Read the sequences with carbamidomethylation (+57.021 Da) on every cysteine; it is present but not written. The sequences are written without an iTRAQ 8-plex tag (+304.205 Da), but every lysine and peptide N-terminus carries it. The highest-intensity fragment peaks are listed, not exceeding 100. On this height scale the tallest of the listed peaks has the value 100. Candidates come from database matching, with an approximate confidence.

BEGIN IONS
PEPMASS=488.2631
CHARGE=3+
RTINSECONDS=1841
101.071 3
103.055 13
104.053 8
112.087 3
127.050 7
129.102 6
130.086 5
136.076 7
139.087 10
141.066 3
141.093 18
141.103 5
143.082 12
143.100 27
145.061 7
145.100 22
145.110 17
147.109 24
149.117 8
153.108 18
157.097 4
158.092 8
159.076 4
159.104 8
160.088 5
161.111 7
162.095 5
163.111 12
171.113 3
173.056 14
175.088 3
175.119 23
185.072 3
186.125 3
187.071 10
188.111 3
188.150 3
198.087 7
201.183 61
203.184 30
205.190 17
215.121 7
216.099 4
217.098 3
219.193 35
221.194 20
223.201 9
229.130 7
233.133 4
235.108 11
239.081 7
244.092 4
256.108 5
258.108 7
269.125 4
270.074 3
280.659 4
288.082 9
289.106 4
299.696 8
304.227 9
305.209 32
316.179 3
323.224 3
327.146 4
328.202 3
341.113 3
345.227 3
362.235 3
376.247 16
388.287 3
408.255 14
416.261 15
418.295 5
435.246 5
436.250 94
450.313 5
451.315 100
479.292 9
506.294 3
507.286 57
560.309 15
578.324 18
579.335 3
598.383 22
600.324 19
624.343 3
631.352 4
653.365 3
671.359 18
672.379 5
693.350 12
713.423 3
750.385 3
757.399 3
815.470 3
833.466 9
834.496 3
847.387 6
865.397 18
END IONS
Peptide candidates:
1. MAADGDFK, probability 0.99
Monoisotopic mass: 1461.7747 Da | Precursor mass error: -5.0 ppm | Intensity explained: 37% | Taxon: Homo sapiens | Precursor neutral mass: 1461.767 Da | Order taken from the database: G5-D6
Fragment ions:
104.05: immonium M
244.09: ADG internal
258.11: AAD internal
288.08: DGD internal
299.70: y2(2+)
305.21: intact tag
408.26: a1
436.25: b1
451.32: y1
479.29: a2
507.29: b2
560.31: b3-H2O
578.32: b3
598.38: y2
693.35: b4
847.39: b6-H2O
865.40: b6

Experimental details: This one is from Homo sapiens. Tissue ground in liquid nitrogen, extracted in SDS/DTT/Tris buffer at 95 °C with sonication, tryptic digestion, iTRAQ labelling, LC-MS/MS on a Q Exactive. Sample conditions: material: uterosacral ligament connective tissue. Peptides were produced with trypsin as the protease. Data were collected on Q Exactive.